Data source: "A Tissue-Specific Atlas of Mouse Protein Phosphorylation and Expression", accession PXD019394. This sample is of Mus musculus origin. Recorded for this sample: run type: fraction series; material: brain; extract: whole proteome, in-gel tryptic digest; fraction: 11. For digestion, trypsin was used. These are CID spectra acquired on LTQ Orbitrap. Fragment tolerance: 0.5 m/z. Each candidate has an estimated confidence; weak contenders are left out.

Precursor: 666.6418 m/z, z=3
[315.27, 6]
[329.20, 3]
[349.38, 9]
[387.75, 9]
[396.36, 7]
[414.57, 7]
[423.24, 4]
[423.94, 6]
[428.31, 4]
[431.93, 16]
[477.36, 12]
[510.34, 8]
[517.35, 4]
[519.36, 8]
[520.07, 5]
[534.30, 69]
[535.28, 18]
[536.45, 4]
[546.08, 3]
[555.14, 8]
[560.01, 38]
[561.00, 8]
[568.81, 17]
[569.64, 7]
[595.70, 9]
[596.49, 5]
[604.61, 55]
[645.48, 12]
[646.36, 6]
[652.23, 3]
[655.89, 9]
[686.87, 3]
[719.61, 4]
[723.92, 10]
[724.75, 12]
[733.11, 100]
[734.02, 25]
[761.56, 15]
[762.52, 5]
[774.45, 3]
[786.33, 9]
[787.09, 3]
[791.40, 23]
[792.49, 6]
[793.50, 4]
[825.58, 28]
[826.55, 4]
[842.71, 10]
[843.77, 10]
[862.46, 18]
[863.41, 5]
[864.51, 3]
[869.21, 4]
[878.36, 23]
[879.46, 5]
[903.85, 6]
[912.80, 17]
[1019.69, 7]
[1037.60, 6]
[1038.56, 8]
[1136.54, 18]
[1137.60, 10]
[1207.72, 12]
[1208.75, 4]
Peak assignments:
- y2 +C[Propionamide]R, 349.38
- y3 +Q, 477.36
- y4 +G, 534.30
- y6 +QE, 791.40
- y6++, 396.36
- y7 +A, 862.46
- y7++, 431.93
- y14++, 786.33
- y15++ +I, 842.71
- y16++ +A, 878.36
- b3 +NEA, 315.27
- b4 +I, 428.31
- b10, 1037.60
- b10++, 519.36
- b11 +V, 1136.54
- b11++, 568.81
- b12 +A, 1207.72
- b12++, 604.61
- b14++ +QE, 733.11
- b15++ +G, 761.56
- b16++ +Q, 825.58
- b17++ +C[Propionamide], 912.80
- y4-NH3, 517.35
- y6-NH3, 774.45
- b10-H2O++, 510.34
- b11-H2O++, 560.01
- b14-H2O++, 723.92
- b12-H2O++ or b12-NH3++, 595.70
- y4 isotope, 535.28
- y6 isotope, 792.49
- y7 isotope, 863.41
- b11 isotope, 1137.60
- b12 isotope, 1208.75
Match: NEAIQAAHDSVAQEGQC[Propionamide]R (confidence 90%)
PTMs: propionamide on C17 | Molecular formula: C79H128N28O31S | Calculated monoisotopic mass: 1996.9021 Da | Mass error: +0.7 ppm | Cleavages seen: 10 of 17 | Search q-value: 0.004 | Protein: Ubiquitin carboxyl-terminal hydrolase isozyme L1 (Uchl1, Q9R0P9) | Protein positions: 136-153 | Measured neutral mass: 1996.904 Da | Order taken from the database: N1-E2, Q5-S10, Q13-E14